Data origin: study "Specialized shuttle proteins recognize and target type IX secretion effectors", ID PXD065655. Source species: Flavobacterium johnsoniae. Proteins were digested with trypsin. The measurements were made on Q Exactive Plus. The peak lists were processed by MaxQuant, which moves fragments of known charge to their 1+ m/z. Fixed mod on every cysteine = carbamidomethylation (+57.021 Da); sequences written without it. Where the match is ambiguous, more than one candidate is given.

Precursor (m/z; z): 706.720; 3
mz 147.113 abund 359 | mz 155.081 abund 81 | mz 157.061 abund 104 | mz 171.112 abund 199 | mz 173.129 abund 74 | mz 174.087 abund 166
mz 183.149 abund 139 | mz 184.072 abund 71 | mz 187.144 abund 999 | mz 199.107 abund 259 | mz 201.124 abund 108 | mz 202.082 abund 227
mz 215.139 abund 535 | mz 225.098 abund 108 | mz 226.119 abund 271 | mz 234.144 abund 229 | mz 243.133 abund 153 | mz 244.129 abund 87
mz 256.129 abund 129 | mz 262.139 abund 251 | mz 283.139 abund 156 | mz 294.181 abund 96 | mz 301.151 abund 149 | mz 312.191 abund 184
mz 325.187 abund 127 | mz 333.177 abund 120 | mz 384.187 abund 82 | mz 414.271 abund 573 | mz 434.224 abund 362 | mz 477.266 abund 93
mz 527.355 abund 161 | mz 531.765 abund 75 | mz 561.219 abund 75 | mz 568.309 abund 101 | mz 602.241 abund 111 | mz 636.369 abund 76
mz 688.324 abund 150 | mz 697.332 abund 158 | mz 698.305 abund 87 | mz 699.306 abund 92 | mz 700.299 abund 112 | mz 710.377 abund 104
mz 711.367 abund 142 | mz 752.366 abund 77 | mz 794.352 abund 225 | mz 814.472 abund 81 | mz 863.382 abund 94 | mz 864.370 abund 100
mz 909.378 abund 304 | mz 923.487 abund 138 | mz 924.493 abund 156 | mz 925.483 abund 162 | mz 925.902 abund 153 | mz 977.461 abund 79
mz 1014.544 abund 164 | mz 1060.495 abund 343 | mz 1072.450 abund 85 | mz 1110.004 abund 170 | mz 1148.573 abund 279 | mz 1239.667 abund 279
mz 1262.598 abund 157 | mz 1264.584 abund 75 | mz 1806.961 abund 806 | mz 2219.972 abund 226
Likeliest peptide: TPIPQVKDPQAETADIPGIK
Conf.: 45%
Not ruled out: TPLPQVKDPQAETADIPGIK (45%)
The sequence fits with Ile and with Leu.
Labelled peaks, taking the likeliest candidate: 147.113 = y1; 171.112 = a2; 199.107 = b2; 294.181 = b3-H2O; 312.191 = b3; 325.187 = int. PQV; 414.271 = y4; 527.355 = y5; 568.309 = int. PQVKD; 636.369 = b6; 814.472 = y8; 1014.544 = y10; 1239.667 = y12; 1806.961 = y17